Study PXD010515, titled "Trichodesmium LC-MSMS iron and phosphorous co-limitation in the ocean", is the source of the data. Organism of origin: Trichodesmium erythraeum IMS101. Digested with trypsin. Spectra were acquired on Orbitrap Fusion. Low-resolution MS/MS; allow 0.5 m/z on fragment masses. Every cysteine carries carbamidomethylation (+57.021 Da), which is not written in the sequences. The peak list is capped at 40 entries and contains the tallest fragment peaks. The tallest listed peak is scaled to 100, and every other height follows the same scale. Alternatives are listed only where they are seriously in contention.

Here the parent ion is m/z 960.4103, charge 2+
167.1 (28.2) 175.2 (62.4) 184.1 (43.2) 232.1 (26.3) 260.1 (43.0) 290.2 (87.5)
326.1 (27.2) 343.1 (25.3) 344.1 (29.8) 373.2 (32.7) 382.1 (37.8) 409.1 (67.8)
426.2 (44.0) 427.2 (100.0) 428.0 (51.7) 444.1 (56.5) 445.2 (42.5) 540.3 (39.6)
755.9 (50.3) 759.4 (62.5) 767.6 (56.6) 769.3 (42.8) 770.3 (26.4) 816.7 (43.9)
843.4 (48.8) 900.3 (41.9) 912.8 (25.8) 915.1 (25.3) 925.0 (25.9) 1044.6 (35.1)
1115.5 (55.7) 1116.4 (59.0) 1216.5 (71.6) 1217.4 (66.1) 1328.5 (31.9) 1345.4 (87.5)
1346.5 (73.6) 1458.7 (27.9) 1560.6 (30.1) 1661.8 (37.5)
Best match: QMTTIETSQMSNYDDR (99%)
Molecular formula: C76H122N22O32S2
Calculated mass: 1918.8037 Da
Intensity explained: 44%
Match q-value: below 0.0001
From protein: CpcD phycobilisome linker-like (Tery_0986, Q117F8)
Residues: 3-18
Species: Trichodesmium erythraeum
Order not fixed by the main ion series: Q1-M2, S8-Q9, S11-D14
Matched peaks: y1 175.2 | a2 232.1 | b2 260.1 | y2 290.2 | b3-H2O 343.1 | b3-NH3 344.1 | b4-H2O 444.1 | y6 769.3 | y6 M+1 770.3 | y7 900.3 | y9 1115.5 | y10 1216.5 | y10 M+1 1217.4 | y11 1345.4 | y11 M+1 1346.5 | y12 1458.7